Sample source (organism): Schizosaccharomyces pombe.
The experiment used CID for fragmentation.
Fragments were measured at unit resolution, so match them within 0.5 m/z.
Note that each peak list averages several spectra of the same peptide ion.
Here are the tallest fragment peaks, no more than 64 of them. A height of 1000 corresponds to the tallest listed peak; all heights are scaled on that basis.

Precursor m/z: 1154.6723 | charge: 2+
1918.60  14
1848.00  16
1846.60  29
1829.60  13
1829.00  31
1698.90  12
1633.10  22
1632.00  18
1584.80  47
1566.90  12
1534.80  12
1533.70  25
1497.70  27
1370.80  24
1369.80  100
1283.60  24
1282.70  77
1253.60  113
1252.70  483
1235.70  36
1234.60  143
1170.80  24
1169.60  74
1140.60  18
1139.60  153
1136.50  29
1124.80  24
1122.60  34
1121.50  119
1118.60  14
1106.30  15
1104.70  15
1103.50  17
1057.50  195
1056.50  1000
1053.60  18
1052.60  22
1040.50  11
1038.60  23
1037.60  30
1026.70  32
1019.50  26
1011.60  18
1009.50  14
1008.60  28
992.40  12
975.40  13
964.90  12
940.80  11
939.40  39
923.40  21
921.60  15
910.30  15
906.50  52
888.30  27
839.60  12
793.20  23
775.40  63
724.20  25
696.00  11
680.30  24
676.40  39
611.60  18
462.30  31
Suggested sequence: VVGIELLSQSLLPAIVTLAEDK
How sure: very high
PTMs: none; Elemental formula: C105H182N24O33; Backbone bonds with an ion: 11 of 21
Interpreted peaks:
y10: 1056.50
b12: 1252.70
y10 iso1: 1057.50
b11: 1139.60
b12-H2O: 1234.60
b11-H2O: 1121.50
b12 iso1: 1253.60
y13: 1369.80
y12: 1282.70
y11: 1169.60
y7: 775.40
y17 2+: 906.50
y15: 1584.80
b9: 939.40
b10: 1026.70
y4: 462.30
b18-H2O: 1829.00
b10-H2O: 1008.60
y8: 888.30
y14: 1497.70
y12 iso1: 1283.60
y13 iso1: 1370.80
b16: 1633.10
b11 iso1: 1140.60